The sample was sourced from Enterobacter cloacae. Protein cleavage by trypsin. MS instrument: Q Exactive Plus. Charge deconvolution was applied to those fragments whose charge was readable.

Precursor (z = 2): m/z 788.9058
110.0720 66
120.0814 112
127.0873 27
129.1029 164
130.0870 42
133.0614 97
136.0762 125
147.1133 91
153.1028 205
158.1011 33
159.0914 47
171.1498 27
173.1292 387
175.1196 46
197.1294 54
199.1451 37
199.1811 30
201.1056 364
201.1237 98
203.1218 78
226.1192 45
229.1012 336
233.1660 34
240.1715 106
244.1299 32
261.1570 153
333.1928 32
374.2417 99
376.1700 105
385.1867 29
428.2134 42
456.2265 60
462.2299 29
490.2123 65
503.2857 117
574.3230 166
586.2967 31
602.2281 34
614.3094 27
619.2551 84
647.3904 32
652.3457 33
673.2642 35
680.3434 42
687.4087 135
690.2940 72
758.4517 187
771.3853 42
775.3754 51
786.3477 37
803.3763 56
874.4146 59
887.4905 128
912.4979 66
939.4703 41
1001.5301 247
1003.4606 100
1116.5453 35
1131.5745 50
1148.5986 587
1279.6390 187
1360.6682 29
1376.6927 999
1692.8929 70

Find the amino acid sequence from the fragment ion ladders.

At charge 2+, a precursor m/z of 788.9058 gives a neutral mass of 1575.797 Da.

The y ladder begins at 19.018 (water plus a proton) and is read from the C-terminus:
y1 147.1133: +128.0955 = K
y2 261.1570: +114.0437 = N
y3 374.2417: +113.0847 = L/I
y4 503.2857: +129.0440 = E
y5 574.3230: +71.0373 = A
y6 687.4087: +113.0857 = L/I
y7 758.4517: +71.0430 = A
y8 887.4905: +129.0388 = E
y9 1001.5301: +114.0396 = N
y10 1148.5986: +147.0685 = F
y11 1279.6390: +131.0404 = M
y12 1376.6927: +97.0537 = P
Going from the last y ion to the whole peptide (MH+): 200.11 = a gap consistent with L/I + S, or T + V

Sequence with mass gaps: [200.11]PMFNEALAELNK. L = Leu or Ile.

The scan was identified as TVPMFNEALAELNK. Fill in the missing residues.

The gap of 200.11 is TV, calculated 200.116.
The whole peptide comes to 1575.797 Da, against 1575.797 measured.

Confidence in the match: confident
Assignments: 120.0814: immonium F | 129.1029: y1-18 | 130.0870: y1-17 | 147.1133: y1 | 173.1292: a2 | 197.1294: int(VP) | 201.1056: int(PM-28) | 201.1237: b2 | 229.1012: int(PM) | 244.1299: y2-17 | 261.1570: y2 | 374.2417: y3 | 376.1700: int(PMF) | 428.2134: int(NEAL) | 490.2123: int(PMFN) | 503.2857: y4 | 574.3230: y5 | 619.2551: int(PMFNE) | 680.3434: y12-17(2+) | 687.4087: y6 | 690.2940: int(PMFNEA) | 758.4517: y7 | 887.4905: y8 | 1001.5301: y9 | 1131.5745: y10-17 | 1148.5986: y10 | 1279.6390: y11 | 1376.6927: y12